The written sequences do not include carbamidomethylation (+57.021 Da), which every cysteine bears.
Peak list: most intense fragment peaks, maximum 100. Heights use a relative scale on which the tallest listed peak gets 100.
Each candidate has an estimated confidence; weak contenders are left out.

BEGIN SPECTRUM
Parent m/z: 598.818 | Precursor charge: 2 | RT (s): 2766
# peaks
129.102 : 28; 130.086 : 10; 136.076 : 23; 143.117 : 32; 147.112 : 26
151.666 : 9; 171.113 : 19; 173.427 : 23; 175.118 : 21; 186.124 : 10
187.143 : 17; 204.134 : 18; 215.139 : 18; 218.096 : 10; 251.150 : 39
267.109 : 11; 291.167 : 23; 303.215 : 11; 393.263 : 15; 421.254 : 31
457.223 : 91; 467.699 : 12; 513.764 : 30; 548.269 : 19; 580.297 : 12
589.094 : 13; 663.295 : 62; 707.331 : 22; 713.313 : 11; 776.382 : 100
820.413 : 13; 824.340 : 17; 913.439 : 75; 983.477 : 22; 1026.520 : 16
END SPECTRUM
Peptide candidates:
#1 AVIHIDEQSGK (prob. 0.99)
Intensity explained: 71%
Backbone bonds with an ion: 8 of 10
From protein: DNA-directed RNA polymerase III subunit RPC1 (POLR3A, O14802)
Ion assignments:
- 776.382: y7
- 457.223: y8++
- 913.439: y8
- 663.295: y6
- 251.150: internal IH
- 143.117: a2
- 421.254: b4
- 513.764: y9++
- 129.102: y1-H2O
- 147.112: y1
- 291.167: y3
- 548.269: y5
- 171.113: b2
- 204.134: y2
- 1026.520: y9
- 393.263: a4
- 186.124: y2-H2O
- 130.086: y1-NH3

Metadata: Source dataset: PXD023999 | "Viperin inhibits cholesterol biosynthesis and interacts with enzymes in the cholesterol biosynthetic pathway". Sample organism: Homo sapiens. Recorded for this sample: strain: HEK293T; material: cells; genotype: 3x-FLAG empty vector; treatment: anti-FLAG pull-down; extract: anti-FLAG immunoprecipitation. Cleavage enzyme: trypsin. Instrument: Orbitrap Fusion; fragmentation: HCD.